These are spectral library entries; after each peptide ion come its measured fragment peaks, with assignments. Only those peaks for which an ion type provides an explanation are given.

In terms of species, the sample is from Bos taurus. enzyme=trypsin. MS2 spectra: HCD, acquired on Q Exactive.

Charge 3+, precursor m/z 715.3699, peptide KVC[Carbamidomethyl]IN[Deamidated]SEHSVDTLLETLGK
958.966=100.0 = y17^2+ | 709.365=91.8 = precursor-H2O^3+ | 972.518=73.2 = y9-NH3 | 1008.500=59.3 = y18^2+ | 204.133=58.8 = y2
989.552=51.7 = y9 | 1175.646=45.6 = y11 | 528.741=43.5 = b9^2+ | 485.227=42.2 = b8^2+ | 660.390=42.0 = y6
635.790=41.4 = b11^2+ | 201.123=39.3 = y4-NH3^2+ | 418.263=36.6 = y4 | 1088.610=34.3 = y10 | 832.381=33.8 = b7
519.736=33.5 = b9-H2O^2+ | 677.310=31.6 = b12-H2O^2+ | 520.231=31.3 = b9-NH3^2+ | 147.113=30.0 = y1 | 317.221=28.5 = y3
547.311=26.6 = y5
ID confidence: 90%

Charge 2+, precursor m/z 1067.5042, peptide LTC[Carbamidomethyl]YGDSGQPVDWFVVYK
1152.612=100.0 = y9 | 310.176=32.6 = y2 | 357.158=31.3 = b3-H2O | 409.245=25.1 = y3 | 1596.755=24.7 = y14
147.113=20.8 = y1 | 1337.688=18.4 = y11 | 956.476=16.9 = y7 | 375.170=16.7 = b3 | 1424.739=15.6 = y12
508.313=15.0 = y4 | 841.461=14.7 = y6 | 324.100=14.2 = int C[Carbamidomethyl]Y | 496.147=14.1 = int C[Carbamidomethyl]YGD | 655.384=13.8 = y5
159.091=13.2 = immonium W | 187.145=11.8 = a2 | 215.138=11.7 = b2 | 964.375=11.1 = b9-H2O | 982.388=10.6 = b9
296.105=8.2 = int C[Carbamidomethyl]Y-CO | 197.130=6.4 = b2-H2O
ID confidence: 99%

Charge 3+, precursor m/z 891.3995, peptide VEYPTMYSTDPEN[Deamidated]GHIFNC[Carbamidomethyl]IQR
743.349=100.0 = y12^2+ | 229.118=60.3 = b2 | 894.904=29.6 = y15^2+ | 201.123=29.2 = a2 | 761.004=28.6 = y19^3+
1485.705=27.1 = y12 | 815.693=26.8 = y20^3+ M+1 | 837.403=25.4 = y6 | 1141.004=20.2 = y19^2+ | 1144.569=18.3 = y9
1259.594=17.5 = y10 | 815.360=16.3 = y20^3+ | 950.488=14.5 = y7 | 630.306=13.4 = y10^2+ | 175.119=11.0 = y1
330.147=10.2 = int PTM | 572.789=10.0 = y9^2+ | 851.393=10.0 = y14^2+ | 1092.483=9.8 = y18^2+ | 690.331=9.8 = y5
734.342=9.5 = y12-H2O^2+ | 199.107=9.3 = int PT | 392.182=8.7 = b3 | 171.113=8.5 = int PT-CO | 493.208=5.6 = int YPTM
ID confidence: 99%